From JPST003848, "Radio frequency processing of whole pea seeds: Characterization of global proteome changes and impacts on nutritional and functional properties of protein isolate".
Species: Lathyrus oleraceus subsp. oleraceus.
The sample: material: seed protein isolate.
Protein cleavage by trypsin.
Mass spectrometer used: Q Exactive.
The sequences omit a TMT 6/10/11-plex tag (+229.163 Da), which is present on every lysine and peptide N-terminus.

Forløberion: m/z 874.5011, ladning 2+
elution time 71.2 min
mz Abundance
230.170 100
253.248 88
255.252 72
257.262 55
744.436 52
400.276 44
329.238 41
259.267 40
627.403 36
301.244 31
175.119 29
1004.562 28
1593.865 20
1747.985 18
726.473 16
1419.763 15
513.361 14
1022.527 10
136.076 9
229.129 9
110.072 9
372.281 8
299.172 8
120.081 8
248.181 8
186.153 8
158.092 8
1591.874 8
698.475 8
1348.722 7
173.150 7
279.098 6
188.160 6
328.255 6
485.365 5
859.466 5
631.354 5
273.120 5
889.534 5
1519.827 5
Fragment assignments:
- y1+, 175.119
- y6+, 631.354
- y7+, 744.436
- y8+, 859.466
- y9+, 1022.527
- y12+, 1348.722
- y13+, 1419.763
- b1+, 329.238
- b2+, 400.276
- b3+, 513.361
- b4+, 627.403
- b5+, 726.473
- b6+, 889.534
- b7+, 1004.562
- y1-NH3+, 158.092
- y2-NH3+, 229.129
- a1+, 301.244
- a2+, 372.281
- a3+, 485.365
- a5+, 698.475
- precursor+, 1747.985
- internal SQG, 273.120
- internal YD, 279.098
- internal ALN, 299.172
- immonium Y, 136.076
- intact tag, 230.170
Suggested sequence: VALNVYDLSQGLAR
Confidence: 99%
Theoretical neutral mass: 1746.9831 Da; Mass error: +2.6 ppm; Share of listed intensity explained: 61%; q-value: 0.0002; Order not shown by the fragments: S9-A13